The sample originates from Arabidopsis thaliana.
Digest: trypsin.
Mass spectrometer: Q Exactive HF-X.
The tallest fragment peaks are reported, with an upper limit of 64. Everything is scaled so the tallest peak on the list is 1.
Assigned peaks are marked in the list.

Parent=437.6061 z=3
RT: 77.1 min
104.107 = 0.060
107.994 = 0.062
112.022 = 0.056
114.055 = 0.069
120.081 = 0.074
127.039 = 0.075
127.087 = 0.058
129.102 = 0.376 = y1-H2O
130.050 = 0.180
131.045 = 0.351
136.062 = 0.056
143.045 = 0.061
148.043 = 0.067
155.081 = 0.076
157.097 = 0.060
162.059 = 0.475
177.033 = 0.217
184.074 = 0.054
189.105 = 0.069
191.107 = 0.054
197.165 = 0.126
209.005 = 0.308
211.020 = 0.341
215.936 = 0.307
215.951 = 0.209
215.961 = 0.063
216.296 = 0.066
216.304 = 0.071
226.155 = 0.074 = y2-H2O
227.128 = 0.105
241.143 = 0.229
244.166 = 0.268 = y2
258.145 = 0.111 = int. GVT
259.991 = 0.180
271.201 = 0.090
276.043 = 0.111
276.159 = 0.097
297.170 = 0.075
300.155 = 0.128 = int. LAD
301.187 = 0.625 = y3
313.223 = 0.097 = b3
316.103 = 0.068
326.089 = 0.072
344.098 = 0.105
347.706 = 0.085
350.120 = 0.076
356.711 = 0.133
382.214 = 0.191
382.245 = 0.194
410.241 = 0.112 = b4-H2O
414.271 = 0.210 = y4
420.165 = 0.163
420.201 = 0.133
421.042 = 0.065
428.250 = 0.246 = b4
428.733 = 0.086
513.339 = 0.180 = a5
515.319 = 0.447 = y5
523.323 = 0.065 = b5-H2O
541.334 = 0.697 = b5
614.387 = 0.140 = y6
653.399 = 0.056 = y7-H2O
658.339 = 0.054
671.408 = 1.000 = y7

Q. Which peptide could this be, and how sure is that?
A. KLADLVGVTLGPK
Chance of being right: 99%
Other possibilities: none close